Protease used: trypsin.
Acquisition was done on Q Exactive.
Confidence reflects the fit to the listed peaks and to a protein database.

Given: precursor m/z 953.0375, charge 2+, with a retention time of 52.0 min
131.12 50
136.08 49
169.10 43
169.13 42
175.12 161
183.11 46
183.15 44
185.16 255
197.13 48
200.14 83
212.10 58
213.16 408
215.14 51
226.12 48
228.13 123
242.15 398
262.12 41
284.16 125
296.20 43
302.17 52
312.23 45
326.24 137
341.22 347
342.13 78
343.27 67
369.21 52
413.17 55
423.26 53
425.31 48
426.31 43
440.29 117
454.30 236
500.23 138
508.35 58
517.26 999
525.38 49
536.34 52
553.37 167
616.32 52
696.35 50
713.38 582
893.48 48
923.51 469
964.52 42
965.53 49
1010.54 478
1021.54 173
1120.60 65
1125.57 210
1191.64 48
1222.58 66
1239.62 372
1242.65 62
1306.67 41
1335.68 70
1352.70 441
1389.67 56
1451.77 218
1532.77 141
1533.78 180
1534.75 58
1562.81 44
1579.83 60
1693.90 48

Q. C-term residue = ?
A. Arginine, symbol R.

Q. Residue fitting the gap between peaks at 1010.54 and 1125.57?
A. Difference 115.03, in line with aspartate (D) (residue mass 115.03).

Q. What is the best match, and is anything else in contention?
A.
* LVLQVLNDSPLPVPNMR	high

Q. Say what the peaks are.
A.
* 175.12 = y1
* 517.26 = y4
* 616.32 = y5
* 713.38 = y6
* 923.51 = y8
* 1010.54 = y9
* 1125.57 = y10
* 1239.62 = y11
* 1352.70 = y12
* 1451.77 = y13
* 1579.83 = y14
* 213.16 = b2
* 326.24 = b3
* 454.30 = b4
* 553.37 = b5
* 500.23 = y4-NH3
* 696.35 = y6-NH3
* 1222.58 = y11-NH3
* 1335.68 = y12-NH3
* 1562.81 = y14-NH3
* 536.34 = b5-NH3
* 965.53 = b9-NH3
* 185.16 = a2
* 426.31 = a4
* 525.38 = a5
* 169.13 = int(PV-CO)
* 197.13 = int(PV)
* 200.14 = int(QV-CO)
* 212.10 = int(PN)
* 228.13 = int(QV)
* 242.15 = int(LQ)
* 341.22 = int(VLQ)
* 440.29 = int(VLQV)